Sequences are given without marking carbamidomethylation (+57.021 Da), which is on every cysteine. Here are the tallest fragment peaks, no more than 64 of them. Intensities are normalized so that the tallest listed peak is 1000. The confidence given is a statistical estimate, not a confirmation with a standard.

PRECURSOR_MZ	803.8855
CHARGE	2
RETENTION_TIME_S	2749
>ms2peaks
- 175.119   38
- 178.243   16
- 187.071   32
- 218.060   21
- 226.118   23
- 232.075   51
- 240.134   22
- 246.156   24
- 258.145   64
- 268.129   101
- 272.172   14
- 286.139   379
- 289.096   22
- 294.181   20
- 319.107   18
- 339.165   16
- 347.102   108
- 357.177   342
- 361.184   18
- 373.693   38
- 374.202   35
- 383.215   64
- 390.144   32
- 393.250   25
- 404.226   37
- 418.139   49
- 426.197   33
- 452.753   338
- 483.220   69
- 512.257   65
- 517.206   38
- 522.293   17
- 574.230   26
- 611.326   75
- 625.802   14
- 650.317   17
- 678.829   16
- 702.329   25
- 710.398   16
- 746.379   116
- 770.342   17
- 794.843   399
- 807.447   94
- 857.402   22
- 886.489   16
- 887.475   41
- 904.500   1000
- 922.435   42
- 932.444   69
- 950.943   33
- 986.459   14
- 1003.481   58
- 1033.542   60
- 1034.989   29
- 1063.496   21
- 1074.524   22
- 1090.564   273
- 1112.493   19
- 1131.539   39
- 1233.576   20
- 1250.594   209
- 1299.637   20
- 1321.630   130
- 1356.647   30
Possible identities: {"(fo)-GTVACGEPPVVEHAR": "85%"}
PTMs: formylation on the N-terminus
Explained intensity: 74%
Bond coverage: 13 of 14
Taxon: Homo sapiens
Neutral mass: 1605.756 Da
Order taken from the database: G1-T2
Peaks accounted for:
ion	m/z
y1	175.119
b2	187.071
internal CG	218.060
internal AC	232.075
y2	246.156
a3	258.145
b3-H2O	268.129
b3	286.139
internal ACG	289.096
internal PPV	294.181
b4-H2O	339.165
internal CGE	347.102
b4	357.177
y3	383.215
internal PPVV	393.250
y7++	404.226
internal ACGE	418.139
y8++	452.753
y4	512.257
b5	517.206
internal PPVVE	522.293
b6	574.230
y5	611.326
y11++	625.802
y6	710.398
y7	807.447
y8-H2O	886.489
y8-NH3	887.475
y8	904.500
y9	1033.542
y10	1090.564
y11-NH3	1233.576
y11	1250.594
y12	1321.630

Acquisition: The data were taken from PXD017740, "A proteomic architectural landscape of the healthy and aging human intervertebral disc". The biological material was derived from Homo sapiens. The protein sample was treated with trypsin for digestion. These are HCD spectra acquired on Orbitrap Fusion Lumos.